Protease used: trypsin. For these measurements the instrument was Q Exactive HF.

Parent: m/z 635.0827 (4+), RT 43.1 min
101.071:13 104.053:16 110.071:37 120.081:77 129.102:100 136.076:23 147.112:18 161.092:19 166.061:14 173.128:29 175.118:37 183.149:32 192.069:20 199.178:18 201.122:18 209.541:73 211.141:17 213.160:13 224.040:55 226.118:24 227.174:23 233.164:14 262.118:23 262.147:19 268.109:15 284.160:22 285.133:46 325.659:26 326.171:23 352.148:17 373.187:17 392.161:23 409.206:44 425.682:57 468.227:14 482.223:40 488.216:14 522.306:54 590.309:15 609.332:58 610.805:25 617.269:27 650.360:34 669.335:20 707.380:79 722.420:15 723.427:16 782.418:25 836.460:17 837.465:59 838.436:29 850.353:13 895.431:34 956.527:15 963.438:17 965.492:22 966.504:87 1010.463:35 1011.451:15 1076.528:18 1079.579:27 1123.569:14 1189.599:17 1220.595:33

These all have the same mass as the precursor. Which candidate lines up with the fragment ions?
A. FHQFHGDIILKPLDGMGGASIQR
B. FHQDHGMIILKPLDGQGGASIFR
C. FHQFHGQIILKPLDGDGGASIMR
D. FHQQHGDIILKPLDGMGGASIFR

Answer D: FHQQHGDIILKPLDGMGGASIFR.

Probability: 99%
Fragment assignments:
mz,ion
707.38,y7
120.08,imm(F)
425.68,b7^2
522.31,y4
285.13,b2
482.22,b8^2
175.12,y1
110.07,imm(H)
1010.46,y10
650.36,y6
895.43,y9
1220.60,y12
610.81,y12^2
326.17,internal PLD
1076.53,b9
1189.60,b10
963.44,b8
104.05,imm(M)
1123.57,y11
101.07,imm(Q)
850.35,b7